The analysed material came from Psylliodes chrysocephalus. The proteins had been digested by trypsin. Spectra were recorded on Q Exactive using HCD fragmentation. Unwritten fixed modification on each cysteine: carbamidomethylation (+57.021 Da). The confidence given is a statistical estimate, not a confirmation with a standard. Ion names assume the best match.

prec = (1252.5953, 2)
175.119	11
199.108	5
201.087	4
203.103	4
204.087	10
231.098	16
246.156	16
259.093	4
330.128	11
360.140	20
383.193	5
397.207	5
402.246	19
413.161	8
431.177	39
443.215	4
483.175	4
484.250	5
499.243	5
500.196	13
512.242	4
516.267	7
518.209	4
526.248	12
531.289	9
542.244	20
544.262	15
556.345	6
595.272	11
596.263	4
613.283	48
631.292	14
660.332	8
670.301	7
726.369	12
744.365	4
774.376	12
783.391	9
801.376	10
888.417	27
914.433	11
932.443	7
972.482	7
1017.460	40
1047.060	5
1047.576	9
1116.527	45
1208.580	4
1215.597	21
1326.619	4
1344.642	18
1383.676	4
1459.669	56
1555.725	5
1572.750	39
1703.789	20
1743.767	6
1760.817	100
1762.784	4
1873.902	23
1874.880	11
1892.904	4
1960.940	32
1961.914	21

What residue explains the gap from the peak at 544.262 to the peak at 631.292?
For a gap of 87.030, the match is serine (S), with residue mass 87.032.

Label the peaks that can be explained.
175.119 [y1 +R], 246.156 [y2 +A], 402.246 [y4 +GV], 531.289 [y5 +E], 660.332 [y6 +E], 774.376 [y7 +N], 888.417 [y8 +N], 1017.460 [y9 +E], 1116.527 [y10 +V], 1215.597 [y11 +V], 1344.642 [y12 +E], 1459.669 [y13 +D], 1572.750 [y14 +I], 1703.789 [y15 +M], 1760.817 [y16 +G], 1873.902 [y17 +I], 1960.940 [y18 +S], 231.098 [b2 +TE], 360.140 [b3 +E], 431.177 [b4 +A], 544.262 [b5 +L], 631.292 [b6 +S], 932.443 [b9 +IGM], 1326.619 [y12-H2O], 1555.725 [y14-NH3], 526.248 [b5-H2O], 613.283 [b6-H2O], 726.369 [b7-H2O], 783.391 [b8-H2O], 914.433 [b9-H2O], 203.103 [a2], 516.267 [a5], 201.087 [int EA], 259.093 [int EE], 330.128 [int EEA], 443.215 [int EEAL]

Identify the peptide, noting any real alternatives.
TEEALSIGMIDEVVENNEEGVAR [near certain]

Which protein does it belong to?
Enoyl-CoA delta isomerase 1, mitochondrial (PSYICH_LOCUS3937, A0A9P0CJ71), residues 190 to 212.

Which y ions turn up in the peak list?
y1, y2, y4, y5, y6, y7, y8, y9, y10, y11, y12, y13, y14, y15, y16, y17 and y18.

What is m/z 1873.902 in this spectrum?
mz=1873.902; ion=y17; description=the last 17 residues (IGMIDEVVENNEEGVAR), charge 1+

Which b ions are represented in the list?
b2, b3, b4, b5, b6 and b9.